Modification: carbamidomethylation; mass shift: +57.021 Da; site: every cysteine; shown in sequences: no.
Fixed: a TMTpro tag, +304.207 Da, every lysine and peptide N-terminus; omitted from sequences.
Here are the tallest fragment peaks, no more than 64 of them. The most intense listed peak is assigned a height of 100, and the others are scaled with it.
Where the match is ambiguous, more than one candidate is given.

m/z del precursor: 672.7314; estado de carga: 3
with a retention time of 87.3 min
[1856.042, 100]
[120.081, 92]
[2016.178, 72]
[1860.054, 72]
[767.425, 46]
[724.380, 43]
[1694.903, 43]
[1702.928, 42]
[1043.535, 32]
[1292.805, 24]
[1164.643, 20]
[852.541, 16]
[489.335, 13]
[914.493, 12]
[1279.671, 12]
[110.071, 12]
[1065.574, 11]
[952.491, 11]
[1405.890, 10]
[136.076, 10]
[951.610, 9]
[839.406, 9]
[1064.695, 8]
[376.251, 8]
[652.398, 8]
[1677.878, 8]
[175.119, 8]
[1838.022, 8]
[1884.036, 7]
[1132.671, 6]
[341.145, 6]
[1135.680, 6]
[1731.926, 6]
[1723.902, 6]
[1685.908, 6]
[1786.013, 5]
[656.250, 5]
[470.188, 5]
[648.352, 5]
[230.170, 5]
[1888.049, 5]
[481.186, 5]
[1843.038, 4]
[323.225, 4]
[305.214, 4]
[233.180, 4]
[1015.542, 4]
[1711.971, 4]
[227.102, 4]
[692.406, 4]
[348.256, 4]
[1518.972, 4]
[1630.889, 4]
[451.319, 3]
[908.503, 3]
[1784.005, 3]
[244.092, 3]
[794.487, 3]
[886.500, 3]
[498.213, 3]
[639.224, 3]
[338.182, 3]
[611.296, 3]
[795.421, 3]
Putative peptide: KDVIIDLLCYR, almost certain
PTMs: only the fixed ones | Molecular formula: C79[13C]14H156N18[15N]4O24S | Monoisotopic mass: 2015.1735 Da | Error: -0.5 ppm | Intensity explained: 31% | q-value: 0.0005 | Observed mass: 2015.172 Da
Peak annotations: 2016.178 = parent, 724.380 = y(5), 1292.805 = b(6), 1164.643 = y(9), 852.541 = b(2), 1279.671 = y(10), 1065.574 = y(8), 952.491 = y(7), 1405.890 = b(7), 136.076 = imm(Y), 951.610 = b(3), 839.406 = y(6), 1064.695 = b(4), 175.119 = y(1), 481.186 = y(3)-NH3, 305.214 = tag ion, 1518.972 = b(8), 498.213 = y(3), 338.182 = y(2), 611.296 = y(4)

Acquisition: The sample originates from Rattus norvegicus. Digestion enzyme: trypsin. Measured on Q Exactive HF.